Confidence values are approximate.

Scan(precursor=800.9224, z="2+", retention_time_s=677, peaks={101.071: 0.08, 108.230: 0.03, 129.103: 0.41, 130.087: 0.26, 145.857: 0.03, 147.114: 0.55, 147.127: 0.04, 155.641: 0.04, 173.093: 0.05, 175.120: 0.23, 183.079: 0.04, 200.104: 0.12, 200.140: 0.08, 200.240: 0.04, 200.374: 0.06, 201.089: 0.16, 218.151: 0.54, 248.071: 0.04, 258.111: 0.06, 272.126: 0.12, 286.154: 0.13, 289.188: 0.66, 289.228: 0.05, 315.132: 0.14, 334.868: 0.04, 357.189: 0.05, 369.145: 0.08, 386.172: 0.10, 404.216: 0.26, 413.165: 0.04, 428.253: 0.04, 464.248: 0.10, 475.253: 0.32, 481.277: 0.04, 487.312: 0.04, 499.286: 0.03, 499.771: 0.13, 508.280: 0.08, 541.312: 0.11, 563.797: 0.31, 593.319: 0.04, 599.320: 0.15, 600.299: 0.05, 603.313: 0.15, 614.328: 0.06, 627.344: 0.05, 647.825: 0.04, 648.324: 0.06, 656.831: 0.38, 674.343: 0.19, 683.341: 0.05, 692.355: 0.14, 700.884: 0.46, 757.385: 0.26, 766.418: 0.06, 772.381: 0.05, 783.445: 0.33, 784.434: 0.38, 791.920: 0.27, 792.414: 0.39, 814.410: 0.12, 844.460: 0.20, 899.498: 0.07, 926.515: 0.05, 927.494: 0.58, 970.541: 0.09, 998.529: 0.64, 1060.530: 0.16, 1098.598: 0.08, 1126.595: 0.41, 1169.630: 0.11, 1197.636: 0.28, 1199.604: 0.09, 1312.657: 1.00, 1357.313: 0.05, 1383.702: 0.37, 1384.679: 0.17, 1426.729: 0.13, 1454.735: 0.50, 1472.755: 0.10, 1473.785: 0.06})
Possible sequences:
* AEALRSEGLAQADAAK - confident
PTMs: none
Calculated monoisotopic mass: 1599.8216 Da
Precursor error: +5.4 ppm
Source protein: Flotillin, C-terminal domain protein (DEACI_0823, A0A8S0WWC2)
Protein positions: 348-363
Precursor neutral mass: 1599.830 Da
Order not fixed by the main ion series: A1-E2, L4-R5, S6-E7
Peak assignments:
147.114,y(1)
218.151,y(2)
289.188,y(3)
404.216,y(4)
475.253,y(5)
603.313,y(6)
674.343,y(7)
844.460,y(9)
1060.530,y(11)
700.884,y(14)^2
201.089,b(2)
272.126,b(3)
541.312,b(5)
757.385,b(7)
814.410,b(8)
927.494,b(9)
464.248,b(9)^2
998.529,b(10)
499.771,b(10)^2
1126.595,b(11)
563.797,b(11)^2
1197.636,b(12)
599.320,b(12)^2
1312.657,b(13)
656.831,b(13)^2
1383.702,b(14)
692.355,b(14)^2
1454.735,b(15)
129.103,y(1)-H2O
130.087,y(1)-NH3
200.140,y(2)-H2O
1199.604,y(12)-NH3
600.299,y(12)-NH3^2
183.079,b(2)-H2O
647.825,b(13)-H2O^2
648.324,b(13)-NH3^2
683.341,b(14)-H2O^2
173.093,a(2)
899.498,a(9)
970.541,a(10)
1098.598,a(11)
1169.630,a(12)
1426.729,a(15)
791.920,parent-H2O^2
792.414,parent-NH3^2
200.104,int. AQ
258.111,int. ADA
315.132,int. QAD
386.172,int. AQAD
101.071,Imm-Q

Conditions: Organism(s): Acididesulfobacillus acetoxydans. Conditions of this sample: strain: DSM 29876; material: cells; medium: anoxic basal medium with glycerol and yeast extract; time: mid-exponential phase; treatment: nitrate as electron acceptor (20 mM nitrate). Protease used: trypsin. The spectra come from Orbitrap Exploris 480, and fragmentation was by HCD.